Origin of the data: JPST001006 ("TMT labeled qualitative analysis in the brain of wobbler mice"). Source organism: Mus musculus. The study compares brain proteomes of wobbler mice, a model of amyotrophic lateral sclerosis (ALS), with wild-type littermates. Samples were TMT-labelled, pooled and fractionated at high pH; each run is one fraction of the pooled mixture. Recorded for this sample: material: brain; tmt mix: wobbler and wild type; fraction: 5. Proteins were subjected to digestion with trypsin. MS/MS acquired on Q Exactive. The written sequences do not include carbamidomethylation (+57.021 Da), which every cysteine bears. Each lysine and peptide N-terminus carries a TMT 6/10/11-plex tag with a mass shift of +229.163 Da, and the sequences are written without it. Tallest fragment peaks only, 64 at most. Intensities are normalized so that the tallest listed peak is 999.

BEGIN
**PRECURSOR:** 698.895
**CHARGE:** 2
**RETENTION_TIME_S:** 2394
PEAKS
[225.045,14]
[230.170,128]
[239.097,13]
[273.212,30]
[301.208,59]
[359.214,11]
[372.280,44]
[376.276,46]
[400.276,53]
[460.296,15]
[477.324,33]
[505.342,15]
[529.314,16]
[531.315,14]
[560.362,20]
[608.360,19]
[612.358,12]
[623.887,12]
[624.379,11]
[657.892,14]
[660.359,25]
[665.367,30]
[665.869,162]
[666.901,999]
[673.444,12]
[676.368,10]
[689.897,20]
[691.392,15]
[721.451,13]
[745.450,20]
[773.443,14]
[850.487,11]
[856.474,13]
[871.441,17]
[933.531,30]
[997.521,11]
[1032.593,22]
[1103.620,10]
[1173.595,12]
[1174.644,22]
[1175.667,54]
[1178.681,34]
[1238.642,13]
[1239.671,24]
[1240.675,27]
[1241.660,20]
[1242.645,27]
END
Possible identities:
* AVMEIM(ox)TK (85%)
* AVM(ox)EIMTK (10%)
Chemical formula: C55[13C]8H111N11[15N]2O17S2
Monoisotopic mass: 1395.7871 Da
Matched intensity: 71%
Bond coverage: 7 of 7
Protein match: Endophilin-A1 (Sh3gl2, Q62420)
Position in protein: 46-53
Taxon: Mus musculus
Stretches of unproven order: none
Peak labels (first sequence): 230.170 (whole tag), 273.212 (a1), 301.208 (b1), 372.280 (a2), 376.276 (y1), 400.276 (b2), 460.296 (y2-NH3), 477.324 (y2), 531.315 (b3), 560.362 (y3-CH4SO), 660.359 (b4), 666.901 (p-CH4SO++), 673.444 (y4-CH4SO), 689.897 (p-H2O++), 745.450 (a5), 773.443 (b5), 933.531 (y6-CH4SO), 997.521 (y6), 1032.593 (y7-CH4SO)